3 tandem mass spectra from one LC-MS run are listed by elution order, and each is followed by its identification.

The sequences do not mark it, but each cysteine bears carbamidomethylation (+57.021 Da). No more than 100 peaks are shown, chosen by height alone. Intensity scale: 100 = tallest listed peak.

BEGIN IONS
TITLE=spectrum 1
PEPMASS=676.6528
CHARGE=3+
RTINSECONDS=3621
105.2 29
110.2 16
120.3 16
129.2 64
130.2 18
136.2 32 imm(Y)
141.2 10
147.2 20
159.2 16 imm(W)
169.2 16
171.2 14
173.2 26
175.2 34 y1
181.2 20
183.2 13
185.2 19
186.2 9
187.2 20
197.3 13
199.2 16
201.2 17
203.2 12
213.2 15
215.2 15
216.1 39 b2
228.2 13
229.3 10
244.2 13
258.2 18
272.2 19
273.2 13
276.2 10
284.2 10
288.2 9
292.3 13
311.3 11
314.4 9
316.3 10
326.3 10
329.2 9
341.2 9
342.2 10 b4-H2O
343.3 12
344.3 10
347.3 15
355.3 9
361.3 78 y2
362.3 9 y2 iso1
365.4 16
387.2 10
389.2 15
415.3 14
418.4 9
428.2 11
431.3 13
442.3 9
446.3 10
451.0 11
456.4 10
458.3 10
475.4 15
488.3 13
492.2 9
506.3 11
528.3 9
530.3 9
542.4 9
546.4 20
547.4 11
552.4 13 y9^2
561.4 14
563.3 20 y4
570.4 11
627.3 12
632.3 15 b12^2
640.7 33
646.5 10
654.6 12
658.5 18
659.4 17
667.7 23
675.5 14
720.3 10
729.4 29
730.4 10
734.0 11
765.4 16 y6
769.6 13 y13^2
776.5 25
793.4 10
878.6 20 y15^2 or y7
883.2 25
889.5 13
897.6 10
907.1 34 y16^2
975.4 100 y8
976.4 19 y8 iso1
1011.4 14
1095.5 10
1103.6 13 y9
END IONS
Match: SQGSMAVTYKPLSDSDWR (prob. 99%)
Precursor mass error: -2.6 ppm
Intensity explained: 29%

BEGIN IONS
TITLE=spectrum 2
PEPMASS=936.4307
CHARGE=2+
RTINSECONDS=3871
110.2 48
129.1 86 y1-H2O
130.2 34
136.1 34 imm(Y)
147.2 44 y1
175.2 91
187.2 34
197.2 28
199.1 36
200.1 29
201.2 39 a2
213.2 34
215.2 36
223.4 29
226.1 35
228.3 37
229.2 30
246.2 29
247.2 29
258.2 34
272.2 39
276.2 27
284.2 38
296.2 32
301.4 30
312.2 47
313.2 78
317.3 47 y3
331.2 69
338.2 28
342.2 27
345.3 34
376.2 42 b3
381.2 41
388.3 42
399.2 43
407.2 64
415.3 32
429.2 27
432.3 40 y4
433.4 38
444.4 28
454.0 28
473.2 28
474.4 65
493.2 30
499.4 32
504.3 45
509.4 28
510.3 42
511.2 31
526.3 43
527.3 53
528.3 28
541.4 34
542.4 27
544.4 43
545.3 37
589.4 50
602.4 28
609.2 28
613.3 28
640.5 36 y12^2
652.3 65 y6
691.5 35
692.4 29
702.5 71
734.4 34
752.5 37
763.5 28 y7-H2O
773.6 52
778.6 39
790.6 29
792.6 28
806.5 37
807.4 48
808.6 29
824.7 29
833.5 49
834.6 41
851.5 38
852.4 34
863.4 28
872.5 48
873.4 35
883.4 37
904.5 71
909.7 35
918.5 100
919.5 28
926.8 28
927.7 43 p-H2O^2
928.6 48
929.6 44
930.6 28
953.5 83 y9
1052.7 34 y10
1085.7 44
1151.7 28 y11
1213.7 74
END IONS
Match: DLM(+15.99)GCQVVTAEGYDLGK (prob. 99%)
Precursor mass error: +1.5 ppm
Intensity explained: 16%

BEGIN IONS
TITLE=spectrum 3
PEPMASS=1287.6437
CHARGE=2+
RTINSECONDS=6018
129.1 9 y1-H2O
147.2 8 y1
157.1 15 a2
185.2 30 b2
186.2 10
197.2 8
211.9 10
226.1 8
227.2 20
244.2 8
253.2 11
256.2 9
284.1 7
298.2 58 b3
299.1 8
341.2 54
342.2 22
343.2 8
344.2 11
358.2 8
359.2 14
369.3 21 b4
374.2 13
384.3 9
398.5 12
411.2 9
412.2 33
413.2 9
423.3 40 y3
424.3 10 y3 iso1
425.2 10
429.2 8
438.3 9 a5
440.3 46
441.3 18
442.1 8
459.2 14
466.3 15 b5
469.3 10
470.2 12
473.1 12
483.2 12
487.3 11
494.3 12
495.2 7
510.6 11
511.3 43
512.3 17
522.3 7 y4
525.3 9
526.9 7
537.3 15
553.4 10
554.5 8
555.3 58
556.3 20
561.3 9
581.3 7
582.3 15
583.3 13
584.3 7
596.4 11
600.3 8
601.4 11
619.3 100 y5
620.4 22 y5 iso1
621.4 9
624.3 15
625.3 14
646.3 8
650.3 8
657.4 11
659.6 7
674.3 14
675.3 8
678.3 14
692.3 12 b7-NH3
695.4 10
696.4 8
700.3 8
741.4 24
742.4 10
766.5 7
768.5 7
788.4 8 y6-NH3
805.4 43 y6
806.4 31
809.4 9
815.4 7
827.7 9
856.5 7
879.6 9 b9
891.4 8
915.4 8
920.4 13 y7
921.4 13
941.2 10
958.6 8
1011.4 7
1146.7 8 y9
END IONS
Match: LAIAPENVAYVGDDLIDWPVM(+15.99)EK (prob. 99%)
Precursor mass error: +0.2 ppm
Intensity explained: 29%

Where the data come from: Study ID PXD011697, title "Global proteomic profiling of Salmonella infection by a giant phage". The sample: organism: Salmonella enterica serovar Typhimurium; material: cells; medium: M9CA medium with glucose. Digestion was done with trypsin. These spectra were measured on Orbitrap Fusion Lumos. Fragment m/z values are accurate only to about 0.5.